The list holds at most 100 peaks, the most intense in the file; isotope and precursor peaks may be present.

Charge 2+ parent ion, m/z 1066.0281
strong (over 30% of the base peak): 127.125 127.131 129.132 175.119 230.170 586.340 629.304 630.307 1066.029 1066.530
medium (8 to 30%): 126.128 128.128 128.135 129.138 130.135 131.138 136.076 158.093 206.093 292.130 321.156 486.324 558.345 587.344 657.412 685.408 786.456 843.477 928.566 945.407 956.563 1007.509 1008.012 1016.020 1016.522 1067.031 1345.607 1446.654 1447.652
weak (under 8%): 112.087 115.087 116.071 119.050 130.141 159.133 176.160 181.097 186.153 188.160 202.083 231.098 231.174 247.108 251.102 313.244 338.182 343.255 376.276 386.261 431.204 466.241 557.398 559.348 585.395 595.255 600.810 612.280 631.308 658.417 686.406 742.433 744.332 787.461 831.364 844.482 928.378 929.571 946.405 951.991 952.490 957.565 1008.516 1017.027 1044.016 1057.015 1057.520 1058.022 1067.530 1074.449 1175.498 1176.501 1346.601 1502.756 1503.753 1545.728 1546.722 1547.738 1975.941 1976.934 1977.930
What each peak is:
y1 +R: 175.12
y2 +Y: 338.18
y3 +Q: 466.24
y4 +Y: 629.30
y5 +D: 744.33
y6 +S: 831.36
y7 +N: 945.41
y8 +E: 1074.45
y9 +T: 1175.50
y11 +GL: 1345.61
y12 +T: 1446.65
y13 +V: 1545.73
b2 +[TMT6plex]-QK[Succinyl]: 586.34
b3 +V: 685.41
b4 +T: 786.46
b5 +G: 843.48
b6 +L: 956.56
b11: 1502.76
y1-NH3: 158.09
y2-NH3: 321.16
y4-NH3: 612.28
y7-NH3: 928.38
a2: 558.35
a3: 657.41
a6: 928.57
precursor-H2O^2: 1057.02
precursor^2: 1066.03
int(NS): 202.08
int(TE): 231.10
int(YQ): 292.13
imm(R-NH3): 112.09
imm(Y): 136.08
intact tag: 230.17
reporter: 126.13
reporter: 127.13
reporter: 127.13
reporter: 128.13
reporter: 128.14
reporter: 129.13
reporter: 129.14
reporter: 130.14
reporter: 130.14
reporter: 131.14
intact tag 13C: 231.17
a2 13C: 559.35
b2 13C: 587.34
y4 13C: 630.31
y4 13C2: 631.31
a3 13C: 658.42
b3 13C: 686.41
b4 13C: 787.46
b5 13C: 844.48
a6 13C: 929.57
y7 13C: 946.41
b6 13C: 957.57
precursor-H2O^2 13C: 1057.52
precursor-H2O^2 13C2: 1058.02
precursor^2 13C: 1066.53
precursor^2 13C2: 1067.03
precursor^2 13C3: 1067.53
y9 13C: 1176.50
y11 13C: 1346.60
y12 13C: 1447.65
b11 13C: 1503.75
y13 13C: 1546.72
y13 13C2: 1547.74
Best candidate: [TMT6plex]-QK[Succinyl]VTGLTENSDYQYR
Confidence in the match: 90%
Modifications: a TMT 6/10/11-plex tag on the N-terminus and succinylation on K2; Chemical formula: C89[13C]4H144N23[15N]O33; Theoretical neutral mass: 2130.0432 Da; Share of listed intensity explained: 86%; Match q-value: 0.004; Neutral mass: 2130.042 Da; Order not shown by the fragments: Q1-K2

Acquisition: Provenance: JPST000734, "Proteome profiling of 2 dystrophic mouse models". This one is from Mus musculus. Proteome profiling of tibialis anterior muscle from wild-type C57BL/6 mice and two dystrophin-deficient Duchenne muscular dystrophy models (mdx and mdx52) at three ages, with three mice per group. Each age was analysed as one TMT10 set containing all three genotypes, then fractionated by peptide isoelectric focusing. Recorded for this sample: strain: C57BL/6 background; material: tibialis anterior muscle; health: mixed: healthy and Duchenne muscular dystrophy models; time: 16 weeks of age; multiplexed genotypes: wild type, mdx, mdx52 (3 mice each); fraction: IEF fraction 23. Digestion of the proteins employed trypsin. Instrument: Q Exactive, HCD.